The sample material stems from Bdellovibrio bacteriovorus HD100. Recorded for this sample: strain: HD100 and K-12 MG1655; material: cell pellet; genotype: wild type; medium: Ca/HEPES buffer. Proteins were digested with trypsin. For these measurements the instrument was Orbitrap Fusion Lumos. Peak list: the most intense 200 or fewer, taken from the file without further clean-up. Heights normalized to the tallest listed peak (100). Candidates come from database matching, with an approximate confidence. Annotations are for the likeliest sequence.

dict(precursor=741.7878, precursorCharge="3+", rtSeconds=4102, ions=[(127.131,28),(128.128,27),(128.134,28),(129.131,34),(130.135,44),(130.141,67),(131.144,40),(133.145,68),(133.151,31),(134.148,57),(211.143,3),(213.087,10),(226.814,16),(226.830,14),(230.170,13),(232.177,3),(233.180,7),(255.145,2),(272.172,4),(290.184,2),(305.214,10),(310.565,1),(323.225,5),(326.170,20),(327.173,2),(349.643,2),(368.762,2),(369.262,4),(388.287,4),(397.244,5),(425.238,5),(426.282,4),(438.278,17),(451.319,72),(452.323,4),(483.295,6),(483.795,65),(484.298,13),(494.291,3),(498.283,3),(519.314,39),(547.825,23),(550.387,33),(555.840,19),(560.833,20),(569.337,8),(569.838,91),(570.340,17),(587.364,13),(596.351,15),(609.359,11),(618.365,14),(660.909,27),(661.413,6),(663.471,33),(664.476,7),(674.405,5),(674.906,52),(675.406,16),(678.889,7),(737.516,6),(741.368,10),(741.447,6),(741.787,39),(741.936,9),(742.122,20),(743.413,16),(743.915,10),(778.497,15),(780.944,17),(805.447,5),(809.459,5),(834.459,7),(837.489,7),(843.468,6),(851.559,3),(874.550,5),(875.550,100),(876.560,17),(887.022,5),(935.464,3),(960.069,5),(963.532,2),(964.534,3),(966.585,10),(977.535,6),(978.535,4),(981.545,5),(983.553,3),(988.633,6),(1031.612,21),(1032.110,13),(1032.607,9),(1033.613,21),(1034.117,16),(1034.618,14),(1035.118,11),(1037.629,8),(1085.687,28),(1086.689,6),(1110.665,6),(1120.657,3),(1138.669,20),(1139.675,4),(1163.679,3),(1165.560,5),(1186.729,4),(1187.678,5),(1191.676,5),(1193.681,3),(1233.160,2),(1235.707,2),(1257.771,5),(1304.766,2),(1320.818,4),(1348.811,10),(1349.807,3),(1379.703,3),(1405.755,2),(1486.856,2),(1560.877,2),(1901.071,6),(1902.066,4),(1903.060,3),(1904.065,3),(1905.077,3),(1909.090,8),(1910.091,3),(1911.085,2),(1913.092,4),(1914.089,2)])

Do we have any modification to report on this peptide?
Yes, report a TMTpro tag on the N-terminus, a TMTpro tag on K1 and a TMTpro tag on K12.

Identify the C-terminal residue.
K, that is, lysine.

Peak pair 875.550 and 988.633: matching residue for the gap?
Gap: 113.083 | Match: leucine or isoleucine (L/I) | Residue mass: 113.084

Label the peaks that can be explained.
451.319 is y1 +K(tmtpro) | 550.387 is y2 +V | 663.471 is y3 +L | 778.497 is y4 +D | 875.550 is y5 +P | 438.278 is y5++ | 988.633 is y6 +L | 1085.687 is y7 +P | 1186.729 is y8 +T | 1257.771 is y9 +A | 737.516 is b1 +(tmtpro)-K(tmtpro) | 369.262 is b1++ | 851.559 is b2 +N | 426.282 is b2++ | 966.585 is b3 +D | 483.795 is b3++ | 1037.629 is b4 +A | 519.314 is b4++ | 1138.669 is b5 +T | 569.838 is b5++ | 618.365 is b6++ +P | 1348.811 is b7 +L | 674.906 is b7++ | 1560.877 is b9 +PD | 780.944 is b9++ | 837.489 is b10++ +L | 887.022 is b11++ +V | 1120.657 is b5-H2O | 560.833 is b5-H2O++ | 609.359 is b6-H2O++ | 1320.818 is a7 | 741.787 is prec+++ | 211.143 is internal PL | 213.087 is internal PD | 326.170 is internal LPD | 425.238 is internal PDLV | 305.214 is whole tag | 127.131 is tag reporter | 128.128 is tag reporter | 128.134 is tag reporter | 129.131 is tag reporter | 130.135 is tag reporter | 130.141 is tag reporter | 131.144 is tag reporter | 133.145 is tag reporter | 133.151 is tag reporter | 134.148 is tag reporter | 327.173 is internal LPD 13C | 452.323 is y1 13C | 484.298 is b3++ 13C | 570.340 is b5++ 13C | 664.476 is y3 13C | 675.406 is b7++ 13C | 742.122 is prec+++ 13C | 876.560 is y5 13C | 1086.689 is y7 13C | 1139.675 is b5 13C | 1349.807 is b7 13C

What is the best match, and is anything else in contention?
- (tmtpro)-K(tmtpro)NDATPLPDLVK(tmtpro) (99%)

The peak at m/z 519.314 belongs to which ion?
At m/z 519.314: b4++, corresponding to the first 4 residues (KNDA), charge 2+.

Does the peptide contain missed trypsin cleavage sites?
1 skipped, after K1.

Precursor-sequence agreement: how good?
m/z (calc) = 741.7891; error = -1.8 ppm.

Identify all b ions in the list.
b1, b2, b3, b4, b5, b6, b7, b9, b10 and b11.